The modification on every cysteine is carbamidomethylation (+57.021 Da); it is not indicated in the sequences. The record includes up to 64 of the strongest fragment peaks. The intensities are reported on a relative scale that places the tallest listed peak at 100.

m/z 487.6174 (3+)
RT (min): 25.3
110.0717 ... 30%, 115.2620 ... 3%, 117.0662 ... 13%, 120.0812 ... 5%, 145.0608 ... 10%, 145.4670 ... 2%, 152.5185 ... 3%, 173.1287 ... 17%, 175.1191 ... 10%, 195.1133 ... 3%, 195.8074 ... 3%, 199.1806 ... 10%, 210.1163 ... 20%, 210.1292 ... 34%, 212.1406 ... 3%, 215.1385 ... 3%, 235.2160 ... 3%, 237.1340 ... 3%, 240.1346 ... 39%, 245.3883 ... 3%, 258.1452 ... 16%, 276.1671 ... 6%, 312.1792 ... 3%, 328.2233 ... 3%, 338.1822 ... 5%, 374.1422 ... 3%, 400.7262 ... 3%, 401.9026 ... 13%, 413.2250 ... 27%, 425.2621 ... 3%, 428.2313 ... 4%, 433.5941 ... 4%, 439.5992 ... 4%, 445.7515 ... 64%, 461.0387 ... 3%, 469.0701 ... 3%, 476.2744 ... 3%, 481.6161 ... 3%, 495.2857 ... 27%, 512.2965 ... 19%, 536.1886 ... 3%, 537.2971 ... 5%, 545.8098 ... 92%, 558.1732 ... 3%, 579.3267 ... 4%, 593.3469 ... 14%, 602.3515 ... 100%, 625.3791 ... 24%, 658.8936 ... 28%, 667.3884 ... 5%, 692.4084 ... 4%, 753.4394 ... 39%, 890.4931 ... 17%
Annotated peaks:
mz,ion
175.1191,y1+
276.1671,y2+
413.2250,y3+
512.2965,y4+
625.3791,y5+
753.4394,y6+
890.4931,y7+
445.7515,y7++
495.2857,y8++
545.8098,y9++
602.3515,y10++
401.9026,y10+++
658.8936,y11++
439.5992,y11+++
145.0608,b2+
258.1452,b3+
593.3469,b11++
537.2971,y9-NH3++
240.1346,b3-H2O+
117.0662,a2+
481.6161,prec-H2O+++
215.1385,int. LT
237.1340,int. VH
328.2233,int. LLT
338.1822,int. TVH
110.0717,imm H
Sequences that fit:
- GSLLTVHQIVHTR [firm]
Modified residues: none
Formula: C64H109N21O18
Cleavages seen: 11 of 12
Organism: Homo sapiens
Order not fixed by the main ion series: G1-S2

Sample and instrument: The sample was prepared from Homo sapiens. Recorded for this sample: strain: U2OS; material: cells; method: Q Exactive HF; fraction: F6. The sample was digested using trypsin. Fragmentation was carried out by HCD.